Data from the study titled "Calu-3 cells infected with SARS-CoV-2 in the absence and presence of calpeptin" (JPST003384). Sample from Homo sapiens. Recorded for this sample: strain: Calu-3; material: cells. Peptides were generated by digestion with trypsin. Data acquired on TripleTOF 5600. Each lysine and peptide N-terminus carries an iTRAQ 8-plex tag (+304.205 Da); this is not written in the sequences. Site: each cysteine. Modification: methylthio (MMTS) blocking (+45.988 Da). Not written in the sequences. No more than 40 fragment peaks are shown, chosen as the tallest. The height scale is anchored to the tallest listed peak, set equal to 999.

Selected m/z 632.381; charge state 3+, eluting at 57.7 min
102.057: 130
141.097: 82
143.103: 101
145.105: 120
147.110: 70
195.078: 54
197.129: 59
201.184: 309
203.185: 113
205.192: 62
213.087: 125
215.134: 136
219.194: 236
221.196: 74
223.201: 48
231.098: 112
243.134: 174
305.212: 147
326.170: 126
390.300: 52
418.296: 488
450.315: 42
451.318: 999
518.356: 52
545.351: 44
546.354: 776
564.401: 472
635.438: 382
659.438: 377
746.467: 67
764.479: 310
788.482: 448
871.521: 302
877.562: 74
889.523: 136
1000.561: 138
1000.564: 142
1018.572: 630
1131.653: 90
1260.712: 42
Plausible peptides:
1) LQLETEIEALK	confident
PTMs: only the fixed ones; Elemental formula: C71[13C]14H147N19[15N]2O26; Matched intensity: 76%; Cleavages seen: 10 of 10; Source protein: Keratin, type I cytoskeletal 18 (KRT18, P05783); Residues: 197-207; Protein's organism: Homo sapiens; Precursor neutral mass: 1894.121 Da; Order not shown by the fragments: none
Marked peaks: 451.318: y(1); 546.354: b(2); 1018.572: b(6); 418.296: b(1); 564.401: y(2); 788.482: b(4); 635.438: y(3); 659.438: b(3); 764.479: y(4); 871.521: b(5)-H2O; 243.134: internal LE; 305.212: tag ion; 1000.561: b(6)-H2O; 889.523: b(5); 213.087: internal ET-H2O; 231.098: internal ET; 1131.653: b(7); 877.562: y(5); 746.467: y(4)-H2O; 518.356: a(2); 390.300: a(1)